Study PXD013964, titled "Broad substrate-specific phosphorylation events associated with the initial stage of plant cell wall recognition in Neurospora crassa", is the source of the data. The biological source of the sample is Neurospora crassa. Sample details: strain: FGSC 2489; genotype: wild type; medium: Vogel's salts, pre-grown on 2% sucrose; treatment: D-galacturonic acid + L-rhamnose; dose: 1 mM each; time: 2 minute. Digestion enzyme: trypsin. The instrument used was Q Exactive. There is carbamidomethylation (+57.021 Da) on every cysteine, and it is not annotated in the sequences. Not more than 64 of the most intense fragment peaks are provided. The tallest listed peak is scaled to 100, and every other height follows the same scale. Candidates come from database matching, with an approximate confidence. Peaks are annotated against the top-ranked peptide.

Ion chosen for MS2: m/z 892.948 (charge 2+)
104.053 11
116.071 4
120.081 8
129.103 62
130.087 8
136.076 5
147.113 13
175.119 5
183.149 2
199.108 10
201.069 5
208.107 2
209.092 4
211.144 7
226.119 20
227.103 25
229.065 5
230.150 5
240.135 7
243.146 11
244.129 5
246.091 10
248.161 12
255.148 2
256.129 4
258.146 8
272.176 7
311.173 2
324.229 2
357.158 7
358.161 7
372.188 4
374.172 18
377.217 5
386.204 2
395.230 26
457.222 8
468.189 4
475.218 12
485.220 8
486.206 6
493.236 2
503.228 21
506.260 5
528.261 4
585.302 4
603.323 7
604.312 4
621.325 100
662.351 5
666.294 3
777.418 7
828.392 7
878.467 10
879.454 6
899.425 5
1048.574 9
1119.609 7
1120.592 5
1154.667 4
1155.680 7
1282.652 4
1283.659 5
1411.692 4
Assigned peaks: 147.113 -> y1, 248.161 -> y2, 395.230 -> y3, 621.325 -> y5, 777.418 -> y7, 878.467 -> y8, 1048.574 -> y10, 1119.609 -> y11, 246.091 -> b2, 503.228 -> b4, 666.294 -> b5, 129.103 -> y1-H2O, 130.087 -> y1-NH3, 230.150 -> y2-H2O, 377.217 -> y3-H2O, 506.260 -> y4-H2O, 603.323 -> y5-H2O, 229.065 -> b2-NH3, 357.158 -> b3-NH3, 485.220 -> b4-H2O, 486.206 -> b4-NH3, 199.108 -> internal-PE-CO, 209.092 -> internal-PE-H2O, 227.103 -> internal-PE, 240.135 -> internal-KE-H2O, 243.146 -> internal-NK, 258.146 -> internal-KE, 372.188 -> internal-NKE, 374.172 -> internal-PEF, 475.218 -> internal-PEFT, 104.053 -> M immonium, 120.081 -> F immonium, 136.076 -> Y immonium
Possible sequences:
1. MNKEYAGITGVPEFTK - 99%
PTMs: none; Formula: C80H125N19O25S; Calculated mass: 1783.8815 Da; Matched intensity: 75%; Bond coverage: 10 of 15; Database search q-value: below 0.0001; Species: Neurospora crassa; Order taken from the database: M1-N2, K3-E4, G7-I8, G10-V11, P12-E13